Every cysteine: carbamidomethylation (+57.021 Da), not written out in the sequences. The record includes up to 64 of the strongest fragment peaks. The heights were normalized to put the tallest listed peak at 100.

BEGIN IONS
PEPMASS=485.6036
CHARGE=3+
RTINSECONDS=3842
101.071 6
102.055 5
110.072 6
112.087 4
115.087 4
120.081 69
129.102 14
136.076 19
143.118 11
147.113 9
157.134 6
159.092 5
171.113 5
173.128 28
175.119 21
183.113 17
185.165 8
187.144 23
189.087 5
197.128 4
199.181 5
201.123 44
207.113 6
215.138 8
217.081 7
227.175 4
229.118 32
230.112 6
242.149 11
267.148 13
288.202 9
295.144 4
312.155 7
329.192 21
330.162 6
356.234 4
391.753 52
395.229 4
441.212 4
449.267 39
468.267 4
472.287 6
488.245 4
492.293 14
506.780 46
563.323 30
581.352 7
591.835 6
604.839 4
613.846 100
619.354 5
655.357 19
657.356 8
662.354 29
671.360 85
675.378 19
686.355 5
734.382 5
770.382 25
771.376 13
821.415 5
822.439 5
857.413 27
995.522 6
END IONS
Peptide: IDTLDDALLRPGR (0.99)
Elemental formula: C62H107N19O21
Error: +0.1 ppm
Share of listed intensity explained: 57%
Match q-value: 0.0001
Source protein: 26S protease regulatory subunit 8 (GL50803_0017106, A8BJ82)
Observed mass: 1453.789 Da
Annotation:
613.846: y11++
671.360: y12++
391.753: y7++
506.780: y9++
201.123: a2
449.267: y8++
229.118: b2
563.323: y10++
662.354: y12-H2O++
187.144: internal TL-CO
175.119: y1
329.192: y3
215.138: internal TL
581.352: y5-NH3
217.081: internal DT
312.155: b3-H2O
995.522: y9-NH3
199.181: internal LL-CO
189.087: internal DT-CO
468.267: y4-NH3
197.128: internal TL-H2O
227.175: internal LL
604.839: y11-H2O++
112.087: R-NH3 immonium
356.234: y6++

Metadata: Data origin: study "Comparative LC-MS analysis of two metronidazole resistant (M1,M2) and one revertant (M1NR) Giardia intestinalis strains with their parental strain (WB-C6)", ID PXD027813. The biological source of the sample is Giardia lamblia ATCC 50803. Trophozoites grown to 80% confluence in TYI-S-33, PBS-washed pellets lysed in octyl glucopyranoside/6 M urea, reduced, alkylated, on-filter trypsin digest; label-free 150 min C18 reversed-phase gradient on Q Exactive Plus Orbitrap. Recorded for this sample: material: trophozoite cells; medium: TYI-S-33; strain: WB-C6; genotype: parental, metronidazole sensitive. Protease used: trypsin. Setup: Q Exactive Plus, HCD.